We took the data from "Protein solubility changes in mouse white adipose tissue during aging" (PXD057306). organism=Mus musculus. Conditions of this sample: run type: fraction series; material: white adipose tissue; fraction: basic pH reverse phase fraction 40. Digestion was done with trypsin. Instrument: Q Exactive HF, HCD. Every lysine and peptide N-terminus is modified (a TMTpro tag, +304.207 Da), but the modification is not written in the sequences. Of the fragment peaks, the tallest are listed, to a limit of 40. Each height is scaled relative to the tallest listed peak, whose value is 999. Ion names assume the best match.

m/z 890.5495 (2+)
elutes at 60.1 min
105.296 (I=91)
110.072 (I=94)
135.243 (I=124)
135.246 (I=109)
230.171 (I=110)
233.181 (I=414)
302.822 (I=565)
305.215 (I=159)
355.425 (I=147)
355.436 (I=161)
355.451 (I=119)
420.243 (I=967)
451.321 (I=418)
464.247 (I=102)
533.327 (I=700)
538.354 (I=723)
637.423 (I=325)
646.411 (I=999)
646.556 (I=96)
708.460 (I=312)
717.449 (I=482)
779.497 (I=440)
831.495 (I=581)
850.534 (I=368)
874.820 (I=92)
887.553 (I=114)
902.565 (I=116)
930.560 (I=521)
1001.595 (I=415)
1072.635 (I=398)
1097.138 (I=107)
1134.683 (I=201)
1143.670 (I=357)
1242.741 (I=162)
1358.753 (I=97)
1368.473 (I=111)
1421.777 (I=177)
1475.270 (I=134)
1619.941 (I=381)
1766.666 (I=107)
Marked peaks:
305.215	cleaved tag
420.243	b1
451.321	y1
533.327	b2
538.354	y2
637.423	y3
646.411	b3
708.460	y4
717.449	b4
779.497	y5
831.495	b6
850.534	y6
902.565	a7
930.560	b7
1001.595	b8
1072.635	b9
1134.683	y10
1143.670	b10
1242.741	b11
Suggested sequence: DLLAGGVAAAVSK - 99%
Calculated monoisotopic mass: 1779.0751 Da | Share of listed intensity explained: 71% | Bonds covered: 11 of 12 | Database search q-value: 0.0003 | Source protein: ADP/ATP translocase 4 (Slc25a31, Q3V132) | Organism: Mus musculus | Precursor neutral mass: 1779.084 Da | Order not fixed by the main ion series: none